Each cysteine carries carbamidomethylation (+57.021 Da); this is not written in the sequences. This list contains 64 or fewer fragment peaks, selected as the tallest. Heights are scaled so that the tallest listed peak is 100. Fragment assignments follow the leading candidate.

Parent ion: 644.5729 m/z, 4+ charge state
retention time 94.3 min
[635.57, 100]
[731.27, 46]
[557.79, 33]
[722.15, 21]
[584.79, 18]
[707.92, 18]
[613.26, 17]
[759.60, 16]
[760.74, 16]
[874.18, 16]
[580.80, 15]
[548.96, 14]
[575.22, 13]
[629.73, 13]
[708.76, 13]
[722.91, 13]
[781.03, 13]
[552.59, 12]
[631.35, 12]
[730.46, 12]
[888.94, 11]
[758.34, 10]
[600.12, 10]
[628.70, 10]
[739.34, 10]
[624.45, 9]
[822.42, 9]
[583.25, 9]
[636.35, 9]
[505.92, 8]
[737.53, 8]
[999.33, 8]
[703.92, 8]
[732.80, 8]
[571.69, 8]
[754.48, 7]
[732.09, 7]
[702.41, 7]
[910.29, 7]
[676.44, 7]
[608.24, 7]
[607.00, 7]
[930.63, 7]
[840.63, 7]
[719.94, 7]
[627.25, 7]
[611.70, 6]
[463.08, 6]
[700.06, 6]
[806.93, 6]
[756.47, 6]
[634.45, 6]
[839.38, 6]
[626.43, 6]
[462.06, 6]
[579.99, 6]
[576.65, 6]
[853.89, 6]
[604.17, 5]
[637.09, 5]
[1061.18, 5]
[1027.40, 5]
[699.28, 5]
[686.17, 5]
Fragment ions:
* 575.22 = y5
* 839.38 = y7
* 999.33 = y8
* 731.27 = y12++
* 781.03 = y13++
* 888.94 = y15++
* 557.79 = b11++
* 631.35 = b12++
* 739.34 = b14++
* 548.96 = b11-H2O++
* 730.46 = b14-H2O++
* 822.42 = y7-NH3 or y14-H2O++
Top candidate: KVNAEGTVDTVFSEVCTYLDSLK
How sure: 90%
Other contenders: none
Mods: only the fixed ones; Formula: C112H179N27O40S; Error: +3.9 ppm; Backbone bonds with an ion: 8 of 22; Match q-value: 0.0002; Neutral mass: 2574.262 Da; Order taken from the database: K1-V8, D9-T10, S13-E14, T17-Y18, L19-K23

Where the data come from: Proteins were proteolysed with trypsin. The data were collected using CID fragmentation. Fragment m/z values are accurate only to about 0.5.